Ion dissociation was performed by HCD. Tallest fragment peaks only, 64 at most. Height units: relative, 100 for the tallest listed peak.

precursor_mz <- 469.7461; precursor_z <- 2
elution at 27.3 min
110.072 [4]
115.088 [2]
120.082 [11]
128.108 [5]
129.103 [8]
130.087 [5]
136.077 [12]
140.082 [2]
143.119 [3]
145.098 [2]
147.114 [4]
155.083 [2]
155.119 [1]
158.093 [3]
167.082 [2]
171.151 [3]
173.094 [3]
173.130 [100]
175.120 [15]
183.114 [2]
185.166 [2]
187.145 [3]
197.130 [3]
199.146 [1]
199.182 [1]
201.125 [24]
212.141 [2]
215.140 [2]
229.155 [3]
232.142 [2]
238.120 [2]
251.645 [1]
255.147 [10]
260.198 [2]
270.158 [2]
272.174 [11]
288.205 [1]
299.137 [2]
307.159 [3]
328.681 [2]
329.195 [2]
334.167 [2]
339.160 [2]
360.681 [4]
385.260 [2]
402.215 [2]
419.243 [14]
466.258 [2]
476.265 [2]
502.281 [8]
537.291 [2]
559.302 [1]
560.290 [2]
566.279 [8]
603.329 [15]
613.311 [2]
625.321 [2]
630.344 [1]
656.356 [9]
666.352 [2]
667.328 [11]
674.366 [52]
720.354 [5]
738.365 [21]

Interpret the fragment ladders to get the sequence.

The 2+ precursor ion, m/z 469.7461, has neutral mass 937.478 Da.

y series, read from the C-terminus, starting from water plus a proton (19.018):
y1 175.120: +156.102 = R
y2 272.174: +97.054 = P
y3 419.243: +147.069 = F
y4 566.279: +147.036 = M(+15.99)
y5 667.328: +101.049 = T
y6 738.365: +71.037 = A
Gap from the last y ion to MH+: 200.12 = tentatively L/I + S, or T + V, order unknown

Reading, N- to C-terminus: {200.12}ATM[+15.9949]FPR (unresolved stretches are given as masses).

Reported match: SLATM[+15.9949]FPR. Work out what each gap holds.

SL accounts for the 200.12 gap (calc. 200.116).
Whole peptide: calculated 937.469 Da, measured 937.478.

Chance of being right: 0.99
Peak annotations:
imm F: 120.08
int(AT-CO): 145.10
int(AT-H2O): 155.08
y1-NH3: 158.09
int(AT): 173.09
a2: 173.13
y1: 175.12
b2-H2O: 183.11
b2: 201.13
y2-NH3: 255.15
y2: 272.17
y5²⁺: 334.17
y6-H2O²⁺: 360.68
y3-NH3: 402.22
y3: 419.24
y4-CH4SO: 502.28
y4: 566.28
y5-CH4SO: 603.33
y5: 667.33
y6-CH4SO: 674.37
y6-H2O: 720.35
y6: 738.37